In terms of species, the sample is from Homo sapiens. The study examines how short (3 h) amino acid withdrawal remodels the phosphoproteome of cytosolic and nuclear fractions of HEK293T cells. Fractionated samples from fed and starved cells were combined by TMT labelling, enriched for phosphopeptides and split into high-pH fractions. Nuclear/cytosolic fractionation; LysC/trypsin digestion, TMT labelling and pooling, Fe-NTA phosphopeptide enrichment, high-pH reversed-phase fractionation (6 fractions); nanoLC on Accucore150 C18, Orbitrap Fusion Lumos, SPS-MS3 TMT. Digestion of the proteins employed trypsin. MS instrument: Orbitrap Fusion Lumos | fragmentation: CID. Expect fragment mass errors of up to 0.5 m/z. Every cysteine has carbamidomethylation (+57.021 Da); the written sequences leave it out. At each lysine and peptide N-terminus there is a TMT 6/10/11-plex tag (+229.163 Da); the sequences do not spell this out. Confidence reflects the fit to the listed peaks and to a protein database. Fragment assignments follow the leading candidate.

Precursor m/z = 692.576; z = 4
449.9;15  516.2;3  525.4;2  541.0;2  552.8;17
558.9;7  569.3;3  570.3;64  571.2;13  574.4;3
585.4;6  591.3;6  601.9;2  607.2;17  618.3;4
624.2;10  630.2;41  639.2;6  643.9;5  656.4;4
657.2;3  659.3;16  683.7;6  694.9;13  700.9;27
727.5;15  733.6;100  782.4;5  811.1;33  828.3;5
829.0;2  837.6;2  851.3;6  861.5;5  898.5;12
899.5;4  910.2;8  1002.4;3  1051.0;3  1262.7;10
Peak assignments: y5 at 591.3 | y8 at 898.5 | y8^2 at 449.9 | y14^2 at 811.1 | y16^2 at 910.2 | y16^3 at 607.2 | y19^3 at 733.6 | b4 at 570.3 | b6 at 782.4 | y19-H2O^3 at 727.5 | b7-H3PO4 at 851.3 | y17-H3PO4^3 or b11-H3PO4^2 at 630.2 | y19-H3PO4^3 or y18^3 at 700.9 | b4 iso1 at 571.2 | y8 iso1 at 899.5
Peptide: GPGEPDS[Phospho]PTPLHPPT[Phospho]PPILSTDR
Assignment confidence: 85%
Other contenders: something else - 15%
Elemental formula: C113[13C]4H186N29[15N]O43P2
Bonds covered: 6 of 22
Organism: Homo sapiens
Order not fixed by the main ion series: G1-E4, P5-D6, P8-T9, P10-T15, P16-I18, L19-R23